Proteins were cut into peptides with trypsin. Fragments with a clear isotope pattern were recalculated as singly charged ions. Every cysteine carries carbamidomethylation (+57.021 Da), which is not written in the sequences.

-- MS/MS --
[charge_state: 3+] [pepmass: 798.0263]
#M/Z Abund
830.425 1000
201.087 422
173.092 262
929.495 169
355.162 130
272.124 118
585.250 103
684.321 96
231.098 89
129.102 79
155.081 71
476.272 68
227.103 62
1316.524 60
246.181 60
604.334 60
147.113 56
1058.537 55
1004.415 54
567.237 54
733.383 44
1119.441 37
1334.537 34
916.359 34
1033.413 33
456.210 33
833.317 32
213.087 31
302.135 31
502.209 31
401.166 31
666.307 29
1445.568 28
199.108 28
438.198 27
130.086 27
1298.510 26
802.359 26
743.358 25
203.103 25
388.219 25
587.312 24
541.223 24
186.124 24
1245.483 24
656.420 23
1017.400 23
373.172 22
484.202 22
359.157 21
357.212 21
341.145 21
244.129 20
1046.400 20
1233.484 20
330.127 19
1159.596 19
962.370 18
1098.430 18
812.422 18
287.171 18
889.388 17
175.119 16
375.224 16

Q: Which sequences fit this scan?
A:
1. AEAETGKDSDN[Deamidated]NTEVPEQTEVK [90%]
2. AEAETGKDSDNN[Deamidated]TEVPEQTEVK [10%]
Too few site-determining ions to place the modification firmly.

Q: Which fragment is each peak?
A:
830.425: y7
201.087: b2
173.092: a2
929.495: y8
355.162: int. PEQ
272.124: b3
585.250: int. PEQTE
684.321: int. PEQTEV
231.098: int. ET
129.102: y1-H2O
476.272: y4
227.103: int. PE
1316.524: b13-H2O
246.181: y2
604.334: y5
147.113: y1
1058.537: y9
1004.415: b10
1119.441: b11
1334.537: b13
456.210: int. PEQT
213.087: int. ET-H2O
302.135: int. AET
401.166: b4
1445.568: b14-H2O
199.108: int. PE-CO
130.086: y1-NH3
802.359: b8
203.103: int. ET-CO
541.223: b6-H2O
186.124: int. GK
373.172: a4
484.202: b5-H2O
359.157: int. EQT
357.212: y3-H2O
341.145: int. EQT-H2O
244.129: a3
1233.484: b12
330.127: int. EAE
812.422: y7-H2O
287.171: int. TGK
889.388: b9
375.224: y3

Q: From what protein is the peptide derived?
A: Maternal protein tudor isoform X1 (LOC118272723, A0A9R0D980, Spodoptera frugiperda), residues 2263 to 2284.